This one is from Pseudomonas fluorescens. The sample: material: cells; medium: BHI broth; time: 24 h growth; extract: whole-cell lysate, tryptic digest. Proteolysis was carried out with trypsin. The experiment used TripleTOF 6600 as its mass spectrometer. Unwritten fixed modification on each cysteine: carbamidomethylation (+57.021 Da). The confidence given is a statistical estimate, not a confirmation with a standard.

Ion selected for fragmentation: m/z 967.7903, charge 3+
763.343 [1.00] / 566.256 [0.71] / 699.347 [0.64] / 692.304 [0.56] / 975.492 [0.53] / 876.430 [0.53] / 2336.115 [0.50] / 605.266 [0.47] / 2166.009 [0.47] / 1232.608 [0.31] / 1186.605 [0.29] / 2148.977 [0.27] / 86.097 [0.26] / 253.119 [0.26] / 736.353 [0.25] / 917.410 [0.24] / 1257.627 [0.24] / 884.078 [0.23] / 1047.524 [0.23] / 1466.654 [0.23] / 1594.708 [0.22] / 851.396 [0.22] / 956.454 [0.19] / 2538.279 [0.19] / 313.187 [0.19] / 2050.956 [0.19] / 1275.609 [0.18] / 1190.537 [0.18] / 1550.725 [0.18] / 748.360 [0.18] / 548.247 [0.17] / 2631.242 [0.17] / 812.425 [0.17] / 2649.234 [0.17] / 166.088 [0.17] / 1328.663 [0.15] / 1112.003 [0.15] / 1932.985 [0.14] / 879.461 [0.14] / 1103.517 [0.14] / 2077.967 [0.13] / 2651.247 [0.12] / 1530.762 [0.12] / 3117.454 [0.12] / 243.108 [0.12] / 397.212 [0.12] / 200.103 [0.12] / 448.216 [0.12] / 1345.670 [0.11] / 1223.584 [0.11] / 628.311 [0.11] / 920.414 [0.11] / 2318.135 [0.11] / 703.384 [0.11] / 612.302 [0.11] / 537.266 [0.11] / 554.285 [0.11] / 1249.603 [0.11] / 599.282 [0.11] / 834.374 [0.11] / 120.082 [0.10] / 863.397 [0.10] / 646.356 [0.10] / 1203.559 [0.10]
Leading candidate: QAITSAGAGCMAALDAERYLDGLQNASF, 0.90
PTMs: only the fixed ones
Chemical formula: C122H193N35O43S2
Theoretical neutral mass: 2900.3433 Da
Precursor mass error: +2.0 ppm
Source protein: Thioredoxin reductase (PS645_02232, A0A5E6W3X3)
Taxon: Pseudomonas fluorescens
Measured neutral mass: 2900.349 Da
Identified fragments: 86.097 [imm L/I] | 120.082 [imm F] | 166.088 [y1] | 200.103 [b2] | 253.119 [y2] | 313.187 [b3] | 397.212 [b4-NH3] | 548.247 [y5-H2O] | 554.285 [b6-H2O] | 566.256 [y5] | 612.302 [b7-NH3] | 736.353 [y7] | 834.374 [y8-NH3] | 851.396 [y8] | 917.410 [b10] | 1103.517 [b22-NH3 2+] | 1112.003 [b22 2+] | 1190.537 [b13] | 1223.584 [b24-H2O 2+] | 2050.956 [b20] | 2148.977 [b21-NH3] | 2166.009 [b21] | 2318.135 [b23-H2O] | 2336.115 [b23] | 2631.242 [b26-H2O] | 2649.234 [b26]